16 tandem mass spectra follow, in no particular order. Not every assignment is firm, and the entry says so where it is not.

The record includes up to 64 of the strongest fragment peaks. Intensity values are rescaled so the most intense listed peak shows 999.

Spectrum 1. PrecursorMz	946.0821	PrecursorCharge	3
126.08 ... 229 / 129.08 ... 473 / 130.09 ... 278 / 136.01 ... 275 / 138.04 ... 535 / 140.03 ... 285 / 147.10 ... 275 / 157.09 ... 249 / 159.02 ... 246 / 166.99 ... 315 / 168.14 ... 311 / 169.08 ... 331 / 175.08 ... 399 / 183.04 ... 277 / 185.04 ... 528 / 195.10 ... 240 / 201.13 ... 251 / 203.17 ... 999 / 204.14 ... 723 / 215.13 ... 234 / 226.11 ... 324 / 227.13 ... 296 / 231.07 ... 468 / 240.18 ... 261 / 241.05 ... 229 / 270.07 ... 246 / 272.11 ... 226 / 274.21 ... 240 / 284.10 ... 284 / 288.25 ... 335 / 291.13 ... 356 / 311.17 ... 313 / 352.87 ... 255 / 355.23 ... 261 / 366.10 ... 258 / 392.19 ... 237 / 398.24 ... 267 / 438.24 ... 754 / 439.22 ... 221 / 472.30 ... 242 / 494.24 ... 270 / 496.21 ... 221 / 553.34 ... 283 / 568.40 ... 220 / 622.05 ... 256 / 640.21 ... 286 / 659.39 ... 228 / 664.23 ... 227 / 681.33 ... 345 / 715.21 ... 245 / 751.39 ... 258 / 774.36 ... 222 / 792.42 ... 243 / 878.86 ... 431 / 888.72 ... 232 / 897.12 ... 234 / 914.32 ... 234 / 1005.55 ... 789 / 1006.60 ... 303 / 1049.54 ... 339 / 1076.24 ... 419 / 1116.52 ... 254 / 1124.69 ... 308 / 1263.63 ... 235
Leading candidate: no peptide assigned

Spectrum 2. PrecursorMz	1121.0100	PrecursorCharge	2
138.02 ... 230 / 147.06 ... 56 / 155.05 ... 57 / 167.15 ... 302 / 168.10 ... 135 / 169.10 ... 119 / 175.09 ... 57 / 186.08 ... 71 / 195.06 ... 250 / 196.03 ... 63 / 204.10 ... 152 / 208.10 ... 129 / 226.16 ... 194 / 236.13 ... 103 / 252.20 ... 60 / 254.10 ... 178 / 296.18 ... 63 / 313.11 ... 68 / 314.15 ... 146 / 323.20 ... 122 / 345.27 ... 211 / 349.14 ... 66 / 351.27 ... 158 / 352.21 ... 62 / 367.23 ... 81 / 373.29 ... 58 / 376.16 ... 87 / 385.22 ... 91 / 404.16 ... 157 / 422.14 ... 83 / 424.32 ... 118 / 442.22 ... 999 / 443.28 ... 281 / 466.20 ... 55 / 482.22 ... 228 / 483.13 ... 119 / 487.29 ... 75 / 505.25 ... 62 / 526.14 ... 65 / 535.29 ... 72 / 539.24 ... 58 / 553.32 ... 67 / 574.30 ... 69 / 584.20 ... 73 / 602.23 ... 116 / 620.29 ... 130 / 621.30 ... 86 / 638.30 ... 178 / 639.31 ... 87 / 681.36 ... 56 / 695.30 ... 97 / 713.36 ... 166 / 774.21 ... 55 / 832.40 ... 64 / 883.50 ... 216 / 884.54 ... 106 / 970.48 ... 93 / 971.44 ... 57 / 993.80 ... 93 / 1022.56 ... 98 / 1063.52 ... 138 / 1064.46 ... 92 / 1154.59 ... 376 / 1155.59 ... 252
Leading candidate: no peptide assigned

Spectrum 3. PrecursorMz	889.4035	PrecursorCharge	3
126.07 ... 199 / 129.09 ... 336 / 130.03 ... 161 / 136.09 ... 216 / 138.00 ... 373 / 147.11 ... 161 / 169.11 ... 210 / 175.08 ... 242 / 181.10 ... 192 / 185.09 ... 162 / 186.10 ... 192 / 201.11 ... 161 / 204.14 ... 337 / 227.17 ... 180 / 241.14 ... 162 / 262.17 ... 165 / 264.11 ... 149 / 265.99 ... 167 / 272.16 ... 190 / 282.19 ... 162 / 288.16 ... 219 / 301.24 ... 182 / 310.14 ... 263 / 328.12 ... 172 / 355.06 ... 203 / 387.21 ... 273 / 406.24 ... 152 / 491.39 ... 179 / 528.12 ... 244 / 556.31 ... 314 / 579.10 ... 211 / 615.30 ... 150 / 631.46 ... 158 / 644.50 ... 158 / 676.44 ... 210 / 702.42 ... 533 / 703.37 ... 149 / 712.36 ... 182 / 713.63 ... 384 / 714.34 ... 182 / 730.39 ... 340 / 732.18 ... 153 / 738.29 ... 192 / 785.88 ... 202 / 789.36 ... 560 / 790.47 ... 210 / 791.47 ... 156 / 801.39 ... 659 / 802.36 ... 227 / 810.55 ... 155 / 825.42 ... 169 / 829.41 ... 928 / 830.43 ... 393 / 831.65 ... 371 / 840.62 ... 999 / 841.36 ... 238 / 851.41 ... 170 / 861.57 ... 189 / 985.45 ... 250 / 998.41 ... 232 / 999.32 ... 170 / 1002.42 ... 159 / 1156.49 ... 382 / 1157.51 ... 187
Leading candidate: RDDGQASVPTEISGTS(+79.97)PVSPNTQDK (70%); alternatively RDDGQASVPTEIS(+79.97)GTSPVSPNTQDK (15%); alternatively RDDGQASVPTEISGT(+79.97)SPVSPNTQDK (10%)
Localization is not certain.
What each peak is for the first candidate: 129.09 a1 or y1-H2O; 147.11 y1; 262.17 y2; 272.16 b2; 387.21 b3; 491.39 y4; 615.30 a6; 702.42 y6; 703.37 y6 13C; 712.36 b7-H2O; 730.39 b7; 789.36 y7; 790.47 y7 13C; 801.39 a8; 829.41 b8; 830.43 b8 13C; 841.36 b16 2+; 985.45 y9; 1156.49 b11; 1157.51 b11 13C

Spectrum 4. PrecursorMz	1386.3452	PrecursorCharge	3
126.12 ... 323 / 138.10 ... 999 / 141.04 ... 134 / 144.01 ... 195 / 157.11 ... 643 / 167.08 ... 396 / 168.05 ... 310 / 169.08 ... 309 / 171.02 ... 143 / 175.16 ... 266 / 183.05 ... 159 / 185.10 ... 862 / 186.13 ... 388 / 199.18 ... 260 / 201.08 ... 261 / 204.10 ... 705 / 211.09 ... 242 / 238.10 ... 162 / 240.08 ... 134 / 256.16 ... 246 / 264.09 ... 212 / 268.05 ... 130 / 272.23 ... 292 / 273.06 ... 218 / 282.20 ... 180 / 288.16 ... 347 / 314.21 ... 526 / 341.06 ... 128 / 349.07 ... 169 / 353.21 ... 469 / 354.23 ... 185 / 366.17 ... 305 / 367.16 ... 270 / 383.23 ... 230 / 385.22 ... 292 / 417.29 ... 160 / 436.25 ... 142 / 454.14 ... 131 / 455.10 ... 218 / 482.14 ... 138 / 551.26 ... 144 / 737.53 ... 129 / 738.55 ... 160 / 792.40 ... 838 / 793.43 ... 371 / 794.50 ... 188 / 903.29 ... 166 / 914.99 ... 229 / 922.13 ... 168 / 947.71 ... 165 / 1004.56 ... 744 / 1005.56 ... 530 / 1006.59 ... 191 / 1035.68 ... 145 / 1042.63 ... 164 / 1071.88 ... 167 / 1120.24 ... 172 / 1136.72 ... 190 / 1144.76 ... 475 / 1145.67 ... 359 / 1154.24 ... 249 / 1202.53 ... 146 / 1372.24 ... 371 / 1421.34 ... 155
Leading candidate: not identified

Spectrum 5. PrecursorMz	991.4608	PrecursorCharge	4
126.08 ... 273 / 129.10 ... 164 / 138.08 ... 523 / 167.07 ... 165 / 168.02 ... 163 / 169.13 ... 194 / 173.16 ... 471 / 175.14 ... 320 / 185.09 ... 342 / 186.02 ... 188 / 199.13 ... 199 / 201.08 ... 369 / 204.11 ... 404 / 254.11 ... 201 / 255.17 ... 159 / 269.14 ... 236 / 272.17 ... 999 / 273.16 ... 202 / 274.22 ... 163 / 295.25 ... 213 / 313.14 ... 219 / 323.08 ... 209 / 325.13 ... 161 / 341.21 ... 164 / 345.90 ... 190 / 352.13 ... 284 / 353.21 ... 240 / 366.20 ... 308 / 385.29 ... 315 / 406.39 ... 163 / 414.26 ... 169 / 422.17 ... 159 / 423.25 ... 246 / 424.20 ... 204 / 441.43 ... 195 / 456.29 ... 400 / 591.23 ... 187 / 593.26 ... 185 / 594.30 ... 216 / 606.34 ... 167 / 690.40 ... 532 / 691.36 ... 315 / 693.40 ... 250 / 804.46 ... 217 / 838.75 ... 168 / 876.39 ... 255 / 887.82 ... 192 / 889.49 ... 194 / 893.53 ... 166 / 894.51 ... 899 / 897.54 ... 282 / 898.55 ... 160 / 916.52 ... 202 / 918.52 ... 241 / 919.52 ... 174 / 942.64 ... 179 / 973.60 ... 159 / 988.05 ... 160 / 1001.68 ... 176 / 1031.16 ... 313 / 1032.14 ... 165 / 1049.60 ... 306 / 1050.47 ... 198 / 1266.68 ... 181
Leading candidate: none found

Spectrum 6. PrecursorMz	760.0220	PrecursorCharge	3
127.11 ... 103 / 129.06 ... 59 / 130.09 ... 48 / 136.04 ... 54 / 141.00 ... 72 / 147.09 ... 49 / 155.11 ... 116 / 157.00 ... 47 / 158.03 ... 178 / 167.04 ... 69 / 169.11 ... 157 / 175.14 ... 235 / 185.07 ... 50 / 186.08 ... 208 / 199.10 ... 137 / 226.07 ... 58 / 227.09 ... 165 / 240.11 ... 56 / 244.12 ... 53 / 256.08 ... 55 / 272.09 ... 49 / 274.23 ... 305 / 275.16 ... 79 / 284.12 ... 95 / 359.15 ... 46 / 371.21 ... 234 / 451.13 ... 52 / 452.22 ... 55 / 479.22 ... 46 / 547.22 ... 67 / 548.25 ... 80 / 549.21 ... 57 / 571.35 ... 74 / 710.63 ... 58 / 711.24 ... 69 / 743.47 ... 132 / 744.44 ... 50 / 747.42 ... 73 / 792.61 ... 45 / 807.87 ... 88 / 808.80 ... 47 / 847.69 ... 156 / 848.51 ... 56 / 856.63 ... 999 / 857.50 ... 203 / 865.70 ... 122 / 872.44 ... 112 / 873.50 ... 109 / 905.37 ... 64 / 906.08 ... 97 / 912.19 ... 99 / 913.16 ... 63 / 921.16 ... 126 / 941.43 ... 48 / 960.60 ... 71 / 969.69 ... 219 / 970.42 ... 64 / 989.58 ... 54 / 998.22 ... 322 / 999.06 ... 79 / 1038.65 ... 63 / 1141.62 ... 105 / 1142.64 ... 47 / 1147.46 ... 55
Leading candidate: NAGPEPETSRPSPLGSYS(+79.97)PVR (80%); alternatively NAGPEPETSRPSPLGS(+79.97)YSPVR (20%)
Localization is not certain.
What each peak is for the first candidate: 136.04 Y immonium; 158.03 a2 or y1-NH3; 169.11 b2-NH3; 175.14 y1; 186.08 b2; 226.07 b3-NH3; 274.23 y2; 371.21 y3; 451.13 b5-H2O; 452.22 b5-NH3; 479.22 y9-H3PO4 2+; 548.25 b6-H2O; 743.47 y14-H3PO4 2+; 747.42 y7-H3PO4; 792.61 y14 2+; 807.87 y15-H3PO4 2+; 856.63 y16-H3PO4 2+ or y15 2+; 921.16 y17-H3PO4 2+; 941.43 y8-NH3; 969.69 y18-H3PO4 2+ or y17 2+; 998.22 y19-H3PO4 2+; 1141.62 y11-H3PO4

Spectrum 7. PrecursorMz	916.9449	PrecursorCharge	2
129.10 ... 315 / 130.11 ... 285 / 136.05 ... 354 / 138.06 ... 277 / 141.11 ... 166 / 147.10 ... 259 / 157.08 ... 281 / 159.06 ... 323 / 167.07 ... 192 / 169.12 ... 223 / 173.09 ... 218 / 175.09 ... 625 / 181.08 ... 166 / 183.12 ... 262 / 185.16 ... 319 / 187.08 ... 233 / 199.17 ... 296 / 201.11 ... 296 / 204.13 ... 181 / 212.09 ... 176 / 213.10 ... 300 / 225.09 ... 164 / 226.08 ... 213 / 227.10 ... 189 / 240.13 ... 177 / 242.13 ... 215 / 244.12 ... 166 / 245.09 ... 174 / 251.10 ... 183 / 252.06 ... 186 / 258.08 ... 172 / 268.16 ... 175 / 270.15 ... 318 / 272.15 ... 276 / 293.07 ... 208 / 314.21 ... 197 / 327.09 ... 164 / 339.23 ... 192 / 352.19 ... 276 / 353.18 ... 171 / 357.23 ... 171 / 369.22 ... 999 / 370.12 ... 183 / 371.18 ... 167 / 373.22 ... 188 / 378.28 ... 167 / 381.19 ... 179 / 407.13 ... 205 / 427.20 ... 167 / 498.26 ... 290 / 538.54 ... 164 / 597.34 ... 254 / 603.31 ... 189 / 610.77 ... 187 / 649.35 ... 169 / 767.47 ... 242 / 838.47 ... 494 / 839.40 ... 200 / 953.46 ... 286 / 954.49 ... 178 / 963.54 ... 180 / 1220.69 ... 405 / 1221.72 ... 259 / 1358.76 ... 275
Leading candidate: LSSASS(+79.97)PGLDAGLVEPPR (65%); alternatively LSSAS(+79.97)SPGLDAGLVEPPR (15%); alternatively LSS(+79.97)ASSPGLDAGLVEPPR (15%)
Localization is not certain.
What each peak is for the first candidate: 157.08 y1-H2O; 173.09 a2; 175.09 y1; 183.12 b2-H2O; 201.11 b2; 270.15 b3-H2O; 272.15 y2; 352.19 y3-NH3; 369.22 y3; 370.12 y3 13C; 498.26 y4; 597.34 y5; 610.77 y12 2+; 767.47 y7; 838.47 y8; 839.40 y8 13C; 953.46 y9; 954.49 y9 13C; 1220.69 y12; 1221.72 y12 13C

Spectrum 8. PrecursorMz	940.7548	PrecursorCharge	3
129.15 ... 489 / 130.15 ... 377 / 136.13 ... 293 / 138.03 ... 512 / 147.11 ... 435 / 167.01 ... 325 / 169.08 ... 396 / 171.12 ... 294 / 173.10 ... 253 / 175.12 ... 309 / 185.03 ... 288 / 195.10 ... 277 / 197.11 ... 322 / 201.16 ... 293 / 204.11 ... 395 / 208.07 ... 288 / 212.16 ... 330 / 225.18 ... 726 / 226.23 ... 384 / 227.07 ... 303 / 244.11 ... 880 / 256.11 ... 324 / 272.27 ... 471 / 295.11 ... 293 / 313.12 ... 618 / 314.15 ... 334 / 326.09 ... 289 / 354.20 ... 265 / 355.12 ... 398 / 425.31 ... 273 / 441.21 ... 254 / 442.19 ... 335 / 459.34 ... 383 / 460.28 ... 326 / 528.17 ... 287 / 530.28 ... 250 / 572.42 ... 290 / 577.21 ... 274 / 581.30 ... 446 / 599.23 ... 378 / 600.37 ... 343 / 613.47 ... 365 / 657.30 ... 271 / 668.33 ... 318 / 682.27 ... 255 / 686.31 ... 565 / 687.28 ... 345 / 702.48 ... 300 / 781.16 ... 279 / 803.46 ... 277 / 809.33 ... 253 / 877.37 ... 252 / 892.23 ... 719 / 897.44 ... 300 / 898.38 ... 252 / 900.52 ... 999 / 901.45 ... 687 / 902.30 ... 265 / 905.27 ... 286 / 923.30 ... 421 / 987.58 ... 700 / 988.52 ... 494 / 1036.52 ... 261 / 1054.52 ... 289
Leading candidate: not identified

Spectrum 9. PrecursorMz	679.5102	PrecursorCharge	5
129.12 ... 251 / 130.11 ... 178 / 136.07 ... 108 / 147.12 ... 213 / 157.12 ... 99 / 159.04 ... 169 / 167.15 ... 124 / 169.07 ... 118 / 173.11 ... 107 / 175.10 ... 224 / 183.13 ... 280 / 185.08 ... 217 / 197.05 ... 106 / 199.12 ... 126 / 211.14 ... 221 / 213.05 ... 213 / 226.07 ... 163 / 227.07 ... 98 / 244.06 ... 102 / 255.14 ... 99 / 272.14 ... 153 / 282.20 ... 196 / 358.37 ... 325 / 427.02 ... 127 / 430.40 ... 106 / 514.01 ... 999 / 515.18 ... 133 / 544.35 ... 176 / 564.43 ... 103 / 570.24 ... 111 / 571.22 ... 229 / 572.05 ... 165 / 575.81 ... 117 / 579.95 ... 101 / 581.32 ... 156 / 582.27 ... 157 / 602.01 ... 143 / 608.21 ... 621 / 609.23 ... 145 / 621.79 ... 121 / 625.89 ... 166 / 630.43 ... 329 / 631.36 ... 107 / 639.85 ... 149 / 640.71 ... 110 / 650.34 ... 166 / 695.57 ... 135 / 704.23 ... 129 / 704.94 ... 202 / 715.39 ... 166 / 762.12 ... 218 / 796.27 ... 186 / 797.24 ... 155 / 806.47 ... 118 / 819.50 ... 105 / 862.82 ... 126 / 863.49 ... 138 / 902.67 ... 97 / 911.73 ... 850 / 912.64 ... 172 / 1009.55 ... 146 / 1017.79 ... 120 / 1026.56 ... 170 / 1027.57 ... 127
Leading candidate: unassigned

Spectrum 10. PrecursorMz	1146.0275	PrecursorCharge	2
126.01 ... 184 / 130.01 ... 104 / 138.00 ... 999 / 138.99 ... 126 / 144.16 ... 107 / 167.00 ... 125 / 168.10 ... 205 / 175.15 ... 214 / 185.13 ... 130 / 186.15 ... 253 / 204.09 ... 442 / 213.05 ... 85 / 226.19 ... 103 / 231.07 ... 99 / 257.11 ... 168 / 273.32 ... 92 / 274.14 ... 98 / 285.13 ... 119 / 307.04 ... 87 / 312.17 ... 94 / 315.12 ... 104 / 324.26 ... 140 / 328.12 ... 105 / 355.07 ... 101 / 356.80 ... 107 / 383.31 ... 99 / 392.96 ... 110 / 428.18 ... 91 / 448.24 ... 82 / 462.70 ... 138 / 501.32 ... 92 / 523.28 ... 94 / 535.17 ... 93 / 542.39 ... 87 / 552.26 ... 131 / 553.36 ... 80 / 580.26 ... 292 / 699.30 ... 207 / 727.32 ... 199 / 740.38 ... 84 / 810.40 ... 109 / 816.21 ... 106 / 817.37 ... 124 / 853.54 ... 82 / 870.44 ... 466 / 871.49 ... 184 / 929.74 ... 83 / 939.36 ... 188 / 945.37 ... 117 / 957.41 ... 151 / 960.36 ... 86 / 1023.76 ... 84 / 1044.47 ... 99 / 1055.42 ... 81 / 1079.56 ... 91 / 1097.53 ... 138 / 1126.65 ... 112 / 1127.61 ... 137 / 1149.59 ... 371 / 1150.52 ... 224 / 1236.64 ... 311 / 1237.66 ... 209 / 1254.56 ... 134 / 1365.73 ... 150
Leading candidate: GAQADHFTESPLS(+79.97)PGSQVQVR (98%)
Modifications: phosphorylation on S13
Theoretical neutral mass: 2290.0379 Da
Precursor mass error: +1.1 ppm
Order taken from the database: G1-Q3, D5-H6, T8-E9, P14-Q17, V18-Q19
What each peak is: 175.15 y1; 257.11 b3; 274.14 y2; 328.12 b4; 501.32 y4; 552.26 a6; 580.26 b6; 699.30 a7; 727.32 b7; 810.40 b8-H2O; 870.44 y8; 871.49 y8 13C; 939.36 b9-H2O; 957.41 b9; 1044.47 b10; 1149.59 y11-H3PO4; 1150.52 y10; 1236.64 y12-H3PO4; 1237.66 y12-H3PO4 13C; 1254.56 b12; 1365.73 y13-H3PO4

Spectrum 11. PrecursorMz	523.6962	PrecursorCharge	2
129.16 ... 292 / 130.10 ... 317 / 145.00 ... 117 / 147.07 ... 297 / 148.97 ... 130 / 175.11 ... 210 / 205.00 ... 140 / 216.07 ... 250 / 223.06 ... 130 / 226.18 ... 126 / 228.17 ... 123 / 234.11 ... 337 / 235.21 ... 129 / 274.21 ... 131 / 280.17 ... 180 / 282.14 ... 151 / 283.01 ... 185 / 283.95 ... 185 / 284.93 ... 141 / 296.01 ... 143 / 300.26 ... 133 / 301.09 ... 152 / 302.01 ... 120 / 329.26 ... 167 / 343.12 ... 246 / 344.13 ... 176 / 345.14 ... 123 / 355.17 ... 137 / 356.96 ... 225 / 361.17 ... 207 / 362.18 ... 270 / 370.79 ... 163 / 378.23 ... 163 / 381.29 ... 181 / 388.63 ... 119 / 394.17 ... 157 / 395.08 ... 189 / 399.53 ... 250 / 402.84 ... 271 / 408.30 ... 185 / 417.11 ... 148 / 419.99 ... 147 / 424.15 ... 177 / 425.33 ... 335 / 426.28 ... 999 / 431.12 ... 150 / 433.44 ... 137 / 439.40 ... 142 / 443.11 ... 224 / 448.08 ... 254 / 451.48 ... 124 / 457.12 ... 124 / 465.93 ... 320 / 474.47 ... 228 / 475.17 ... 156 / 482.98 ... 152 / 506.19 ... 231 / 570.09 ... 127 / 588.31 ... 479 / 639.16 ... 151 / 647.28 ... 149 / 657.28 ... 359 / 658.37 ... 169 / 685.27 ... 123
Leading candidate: SGM(+15.99)S(+79.97)PEQSK (99%)
Modifications: oxidation on M3 and phosphorylation on S4
Theoretical neutral mass: 1045.3787 Da
Precursor mass error: -0.9 ppm
Order taken from the database: S1-G2, M3-S4, P5-E6
What each peak is: 130.10 y1-NH3; 145.00 b2; 147.07 y1; 234.11 y2; 361.17 b4-H3PO4; 362.18 y3; 588.31 y5; 657.28 y6-H3PO4; 658.37 y6-H3PO4 13C; 685.27 b6

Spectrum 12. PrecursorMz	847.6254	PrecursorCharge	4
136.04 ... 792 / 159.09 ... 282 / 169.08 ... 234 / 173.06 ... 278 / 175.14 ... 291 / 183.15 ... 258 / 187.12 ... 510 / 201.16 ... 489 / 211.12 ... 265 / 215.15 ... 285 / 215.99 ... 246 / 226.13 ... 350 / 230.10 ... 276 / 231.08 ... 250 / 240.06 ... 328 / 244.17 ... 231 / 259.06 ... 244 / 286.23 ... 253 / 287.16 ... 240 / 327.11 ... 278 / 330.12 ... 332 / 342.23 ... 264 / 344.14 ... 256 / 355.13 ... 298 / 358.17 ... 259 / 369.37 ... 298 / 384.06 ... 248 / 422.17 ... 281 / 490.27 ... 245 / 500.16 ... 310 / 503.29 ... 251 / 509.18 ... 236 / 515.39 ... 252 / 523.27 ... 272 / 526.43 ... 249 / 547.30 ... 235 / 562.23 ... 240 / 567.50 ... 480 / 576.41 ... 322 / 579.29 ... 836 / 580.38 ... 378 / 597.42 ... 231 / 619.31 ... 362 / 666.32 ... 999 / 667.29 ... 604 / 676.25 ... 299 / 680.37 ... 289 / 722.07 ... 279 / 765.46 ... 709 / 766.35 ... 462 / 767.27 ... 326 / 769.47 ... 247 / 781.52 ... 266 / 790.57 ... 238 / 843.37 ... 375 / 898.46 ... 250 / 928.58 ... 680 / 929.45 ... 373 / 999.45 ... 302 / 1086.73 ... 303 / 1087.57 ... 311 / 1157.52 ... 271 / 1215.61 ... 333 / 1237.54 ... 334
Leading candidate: none found

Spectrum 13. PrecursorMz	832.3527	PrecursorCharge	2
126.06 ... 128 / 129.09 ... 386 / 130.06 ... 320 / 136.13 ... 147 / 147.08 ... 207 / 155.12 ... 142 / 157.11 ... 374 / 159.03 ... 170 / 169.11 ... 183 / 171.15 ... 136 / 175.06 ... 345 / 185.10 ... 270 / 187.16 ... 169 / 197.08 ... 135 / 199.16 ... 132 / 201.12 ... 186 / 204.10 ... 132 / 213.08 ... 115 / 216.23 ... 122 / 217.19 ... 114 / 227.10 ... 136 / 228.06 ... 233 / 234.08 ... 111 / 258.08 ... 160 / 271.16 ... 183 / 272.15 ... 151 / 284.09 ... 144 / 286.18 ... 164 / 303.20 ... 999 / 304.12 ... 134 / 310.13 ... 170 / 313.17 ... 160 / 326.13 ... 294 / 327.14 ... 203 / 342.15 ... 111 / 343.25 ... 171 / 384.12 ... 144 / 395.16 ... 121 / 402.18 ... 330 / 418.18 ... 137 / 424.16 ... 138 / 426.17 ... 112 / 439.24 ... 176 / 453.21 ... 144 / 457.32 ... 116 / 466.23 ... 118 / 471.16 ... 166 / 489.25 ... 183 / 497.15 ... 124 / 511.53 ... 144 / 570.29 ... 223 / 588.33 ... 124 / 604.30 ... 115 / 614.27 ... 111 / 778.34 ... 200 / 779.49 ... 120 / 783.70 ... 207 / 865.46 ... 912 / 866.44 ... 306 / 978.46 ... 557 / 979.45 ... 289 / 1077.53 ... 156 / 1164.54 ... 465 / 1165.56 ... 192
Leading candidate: SGS(+79.97)GMSVISSSSVDQR (60%); alternatively S(+79.97)GSGMSVISSSSVDQR (40%)
Localization is not certain.
What each peak is for the first candidate: 157.11 y1-H2O; 175.06 y1; 271.16 b4-H3PO4; 284.09 a3; 303.20 y2; 402.18 b5-H3PO4; 418.18 y3; 604.30 y5; 778.34 y7; 779.49 y7 13C; 865.46 y8; 866.44 y8 13C; 978.46 y9; 979.45 y9 13C; 1077.53 y10; 1164.54 y11; 1165.56 y11 13C

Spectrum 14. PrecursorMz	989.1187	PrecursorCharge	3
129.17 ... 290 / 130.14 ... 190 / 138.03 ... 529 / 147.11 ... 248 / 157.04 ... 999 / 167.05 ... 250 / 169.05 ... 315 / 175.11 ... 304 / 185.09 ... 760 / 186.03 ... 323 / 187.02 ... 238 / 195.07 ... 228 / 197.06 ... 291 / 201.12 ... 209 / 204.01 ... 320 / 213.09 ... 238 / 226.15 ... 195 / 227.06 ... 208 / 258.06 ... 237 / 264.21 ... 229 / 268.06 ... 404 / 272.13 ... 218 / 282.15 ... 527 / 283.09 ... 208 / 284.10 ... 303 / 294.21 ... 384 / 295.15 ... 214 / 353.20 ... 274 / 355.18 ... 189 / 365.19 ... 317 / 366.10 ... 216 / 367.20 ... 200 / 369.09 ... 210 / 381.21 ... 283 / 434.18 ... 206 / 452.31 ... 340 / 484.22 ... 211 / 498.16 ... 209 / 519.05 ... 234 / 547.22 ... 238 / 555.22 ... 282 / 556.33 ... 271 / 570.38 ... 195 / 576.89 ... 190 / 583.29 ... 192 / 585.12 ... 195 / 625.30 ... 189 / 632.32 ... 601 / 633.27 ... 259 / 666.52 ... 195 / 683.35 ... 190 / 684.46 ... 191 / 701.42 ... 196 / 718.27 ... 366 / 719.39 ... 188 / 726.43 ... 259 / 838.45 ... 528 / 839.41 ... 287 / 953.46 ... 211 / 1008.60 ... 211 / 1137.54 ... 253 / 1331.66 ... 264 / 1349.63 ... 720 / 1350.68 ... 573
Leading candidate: unidentified

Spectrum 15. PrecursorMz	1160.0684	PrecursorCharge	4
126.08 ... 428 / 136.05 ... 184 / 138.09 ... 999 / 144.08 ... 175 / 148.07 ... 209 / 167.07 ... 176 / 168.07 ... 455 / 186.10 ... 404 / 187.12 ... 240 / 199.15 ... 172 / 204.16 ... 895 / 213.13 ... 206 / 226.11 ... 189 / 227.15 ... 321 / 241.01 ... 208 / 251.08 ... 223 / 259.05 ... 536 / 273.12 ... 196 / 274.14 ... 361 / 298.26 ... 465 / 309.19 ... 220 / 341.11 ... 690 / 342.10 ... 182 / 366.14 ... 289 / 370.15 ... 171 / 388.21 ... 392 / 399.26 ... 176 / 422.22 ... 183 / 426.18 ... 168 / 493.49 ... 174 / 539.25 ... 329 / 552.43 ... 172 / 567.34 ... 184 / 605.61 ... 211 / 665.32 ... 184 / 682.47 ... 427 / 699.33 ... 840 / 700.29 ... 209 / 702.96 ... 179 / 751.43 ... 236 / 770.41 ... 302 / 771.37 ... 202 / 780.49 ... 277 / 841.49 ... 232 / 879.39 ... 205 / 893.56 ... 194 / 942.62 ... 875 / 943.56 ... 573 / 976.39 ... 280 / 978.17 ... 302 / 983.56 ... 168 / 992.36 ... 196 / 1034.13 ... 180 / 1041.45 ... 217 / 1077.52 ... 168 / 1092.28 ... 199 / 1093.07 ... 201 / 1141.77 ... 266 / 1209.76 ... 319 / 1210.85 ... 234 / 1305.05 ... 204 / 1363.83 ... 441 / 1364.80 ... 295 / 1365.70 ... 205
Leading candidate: no peptide assigned

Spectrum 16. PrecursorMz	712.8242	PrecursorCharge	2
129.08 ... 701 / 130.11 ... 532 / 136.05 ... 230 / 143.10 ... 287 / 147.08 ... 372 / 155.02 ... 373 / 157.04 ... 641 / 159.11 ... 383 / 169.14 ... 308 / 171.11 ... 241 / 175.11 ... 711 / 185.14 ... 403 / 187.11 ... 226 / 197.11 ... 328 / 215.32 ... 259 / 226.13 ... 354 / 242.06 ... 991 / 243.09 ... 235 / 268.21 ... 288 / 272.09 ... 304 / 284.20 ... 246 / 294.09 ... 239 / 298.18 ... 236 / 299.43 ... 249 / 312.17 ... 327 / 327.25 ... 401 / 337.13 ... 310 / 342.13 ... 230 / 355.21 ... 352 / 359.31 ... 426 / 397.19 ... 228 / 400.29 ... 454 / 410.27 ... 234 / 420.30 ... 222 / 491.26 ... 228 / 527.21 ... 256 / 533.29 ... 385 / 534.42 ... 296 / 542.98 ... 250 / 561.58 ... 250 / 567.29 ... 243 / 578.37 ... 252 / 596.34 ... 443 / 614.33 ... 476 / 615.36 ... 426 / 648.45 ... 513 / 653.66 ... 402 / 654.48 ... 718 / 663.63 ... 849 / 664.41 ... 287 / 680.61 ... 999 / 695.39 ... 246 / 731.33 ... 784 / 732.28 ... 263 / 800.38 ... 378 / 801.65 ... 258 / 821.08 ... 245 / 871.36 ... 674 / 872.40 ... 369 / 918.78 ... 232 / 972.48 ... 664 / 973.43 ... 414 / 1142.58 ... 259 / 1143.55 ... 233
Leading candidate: SPGLTAS(+79.97)PTSSPSR (95%)
Modifications: phosphorylation on S7
Theoretical neutral mass: 1423.6344 Da
Precursor mass error: -0.4 ppm
Order taken from the database: S1-P2, T5-A6, P8-T9, P12-S13
What each peak is: 157.04 a2 or y1-H2O; 175.11 y1; 185.14 b2; 242.06 b3; 327.25 a4; 337.13 b4-H2O; 342.13 y3-NH3; 355.21 b4; 359.31 y3; 527.21 b6; 533.29 y5; 596.34 b7-H3PO4; 663.63 precursor-H3PO4 2+; 731.33 y7; 732.28 y7 13C; 800.38 y8-H3PO4; 871.36 y9-H3PO4; 872.40 y9-H3PO4 13C; 972.48 y10-H3PO4; 973.43 y10-H3PO4 13C; 1142.58 y12-H3PO4; 1143.55 y12-H3PO4 13C

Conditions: Sample source (organism): Mus musculus. The experiment used Orbitrap Fusion Lumos as its mass spectrometer. Fragment masses are of low resolution, good to about 0.5 m/z.